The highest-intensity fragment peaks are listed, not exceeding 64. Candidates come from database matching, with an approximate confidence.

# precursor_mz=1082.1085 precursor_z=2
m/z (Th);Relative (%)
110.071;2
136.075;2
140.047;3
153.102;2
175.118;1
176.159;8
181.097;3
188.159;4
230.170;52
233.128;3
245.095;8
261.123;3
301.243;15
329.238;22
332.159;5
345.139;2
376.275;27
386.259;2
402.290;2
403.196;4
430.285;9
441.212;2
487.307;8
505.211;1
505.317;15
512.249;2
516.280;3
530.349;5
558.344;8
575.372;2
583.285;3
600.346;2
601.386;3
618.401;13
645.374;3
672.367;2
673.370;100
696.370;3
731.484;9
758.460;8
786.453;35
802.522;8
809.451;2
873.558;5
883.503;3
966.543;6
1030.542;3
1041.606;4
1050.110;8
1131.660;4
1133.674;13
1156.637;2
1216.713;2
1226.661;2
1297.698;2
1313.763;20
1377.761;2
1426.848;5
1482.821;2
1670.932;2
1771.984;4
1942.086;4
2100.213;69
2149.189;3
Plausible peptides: {"[TMT6plex]-VTGADIPM[Oxidation]PYAALLEK[TMT6plex]": "99%"}
Modified residues: a TMT 6/10/11-plex tag on the N-terminus, oxidation on M8 and a TMT 6/10/11-plex tag on K16
Elemental formula: C93[13C]8H165N19[15N]2O28S
Calculated mass: 2162.2063 Da
Precursor error: -1.8 ppm
Backbone bonds with an ion: 14 of 15
Species: Nematostella vectensis
Measured neutral mass: 2162.202 Da
Order taken from the database: P9-Y10
Ions assigned:
673.37: b5+
230.17: tag ion
786.45: b6+
376.28: y1+
329.24: b1+
1313.76: y10-CH4SO+
301.24: a1+
505.32: y2+
1133.67: y8+
618.40: y3+
731.48: y4+
430.29: b2+
758.46: a6+
487.31: b3+
1050.11: precursor-CH4SO++
245.10: internal PM[Oxidation]
802.52: y5+
558.34: b4+
966.54: b8-CH4SO+
1426.85: y11-CH4SO+
873.56: y6+
332.16: internal PYA
530.35: a4+
403.20: internal PYAA
233.13: internal PY-CO
883.50: b7+
645.37: a5+
1030.54: b8+
516.28: internal PYAAL
261.12: internal PY
1377.76: y10+
1216.71: y9-CH4SO+
345.14: internal TGAD
1226.66: b10-CH4SO+
402.29: a2+
1297.70: b11-CH4SO+
136.08: Imm-Y
505.21: internal PM[Oxidation]PY

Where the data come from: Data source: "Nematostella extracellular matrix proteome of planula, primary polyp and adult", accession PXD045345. Organism: Nematostella vectensis. The sample: material: decellularized mesoglea (extracellular matrix). Protease for the digest: trypsin. Spectra were acquired on Q Exactive.